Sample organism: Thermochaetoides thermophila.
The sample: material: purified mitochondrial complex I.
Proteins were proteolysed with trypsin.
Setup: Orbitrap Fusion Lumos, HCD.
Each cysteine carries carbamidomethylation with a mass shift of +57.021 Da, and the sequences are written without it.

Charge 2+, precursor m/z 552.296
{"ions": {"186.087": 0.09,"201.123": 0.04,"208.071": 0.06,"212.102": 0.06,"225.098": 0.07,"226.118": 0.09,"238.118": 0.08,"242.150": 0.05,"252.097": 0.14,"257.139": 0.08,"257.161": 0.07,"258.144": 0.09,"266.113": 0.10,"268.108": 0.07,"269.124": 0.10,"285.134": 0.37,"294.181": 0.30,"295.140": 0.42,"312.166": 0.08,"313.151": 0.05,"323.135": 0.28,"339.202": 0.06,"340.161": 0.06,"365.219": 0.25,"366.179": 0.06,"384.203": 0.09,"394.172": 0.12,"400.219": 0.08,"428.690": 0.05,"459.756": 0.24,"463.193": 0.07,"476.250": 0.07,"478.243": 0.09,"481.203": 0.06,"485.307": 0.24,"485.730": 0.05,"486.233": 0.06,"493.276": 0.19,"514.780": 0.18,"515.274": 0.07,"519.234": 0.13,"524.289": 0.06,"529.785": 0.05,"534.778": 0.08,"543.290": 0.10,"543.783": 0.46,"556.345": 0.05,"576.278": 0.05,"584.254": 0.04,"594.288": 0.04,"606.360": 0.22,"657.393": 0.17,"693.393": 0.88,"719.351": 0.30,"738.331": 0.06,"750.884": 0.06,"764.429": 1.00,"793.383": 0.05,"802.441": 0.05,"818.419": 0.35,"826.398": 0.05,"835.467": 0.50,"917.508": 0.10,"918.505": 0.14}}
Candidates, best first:
1. GQT[Dehydrated]AASLQAFK [0.85]
2. QGT[Dehydrated]AASLQAFK [0.05]
Two adjacent residues could be the other way round.
PTMs: dehydration on T3
Calculated mass: 1102.5771 Da
Share of listed intensity explained: 61%
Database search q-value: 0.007
Taxon: Chaetomium thermophilum
Observed mass: 1102.577 Da
Residues whose order the peaks leave open: G1-Q2, F10-K11
Interpreted peaks (top candidate): 764.429 y7 | 693.393 y6 | 835.467 y8 | 543.783 precursor-NH3²⁺ | 294.181 y2 | 323.135 b4-NH3 | 365.219 y3 | 459.756 y9²⁺ | 606.360 y5 | 493.276 y4 | 514.780 y10-H2O²⁺ | 252.097 b3-NH3 | 918.505 y9 | 394.172 b5-NH3 | 269.124 b3 | 543.290 precursor-H2O²⁺ | 186.087 b2 | 226.118 int. T[Dehydrated]AA | 312.166 a4 | 400.219 int. ASLQ | 476.250 y4-NH3 | 515.274 y10-NH3²⁺ | 481.203 b6-NH3 | 340.161 b4 | 212.102 int. QT[Dehydrated] | 242.150 int. LQ | 793.383 b9-NH3 | 313.151 int. T[Dehydrated]AAS | 201.123 int. SL | 594.288 b7-NH3